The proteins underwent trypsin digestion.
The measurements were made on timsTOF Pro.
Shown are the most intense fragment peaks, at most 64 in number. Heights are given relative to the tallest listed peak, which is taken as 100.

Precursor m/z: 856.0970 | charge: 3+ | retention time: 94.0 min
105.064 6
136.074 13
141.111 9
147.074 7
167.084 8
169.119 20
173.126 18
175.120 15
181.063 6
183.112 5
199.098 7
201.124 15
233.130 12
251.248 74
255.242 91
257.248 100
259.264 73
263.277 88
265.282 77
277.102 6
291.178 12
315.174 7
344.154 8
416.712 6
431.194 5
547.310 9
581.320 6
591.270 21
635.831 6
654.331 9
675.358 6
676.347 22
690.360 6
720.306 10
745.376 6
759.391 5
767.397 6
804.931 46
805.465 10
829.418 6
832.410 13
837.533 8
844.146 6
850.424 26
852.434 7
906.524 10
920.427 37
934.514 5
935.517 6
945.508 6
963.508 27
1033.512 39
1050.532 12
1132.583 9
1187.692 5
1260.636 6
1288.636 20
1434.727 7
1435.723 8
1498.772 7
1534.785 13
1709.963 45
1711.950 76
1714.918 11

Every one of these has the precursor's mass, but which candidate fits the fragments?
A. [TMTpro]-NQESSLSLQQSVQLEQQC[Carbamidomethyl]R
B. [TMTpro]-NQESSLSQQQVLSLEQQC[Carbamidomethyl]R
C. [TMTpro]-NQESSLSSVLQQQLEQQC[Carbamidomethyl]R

Best fit: B

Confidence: high, 99%
Ions assigned:
175.120  y(1)
344.154  int SQQ
547.310  b(2)
591.270  y(4)
676.347  b(3)
720.306  y(5)
745.376  b(4)-H2O
832.410  b(5)-H2O
850.424  b(5)
920.427  y(7)
935.517  a(6)
945.508  b(6)-H2O
963.508  b(6)
1033.512  y(8)
1050.532  b(7)
1132.583  y(9)
1260.636  y(10)
1288.636  b(9)-H2O
1434.727  b(10)
1435.723  b(10) M+1
1498.772  y(12)-H2O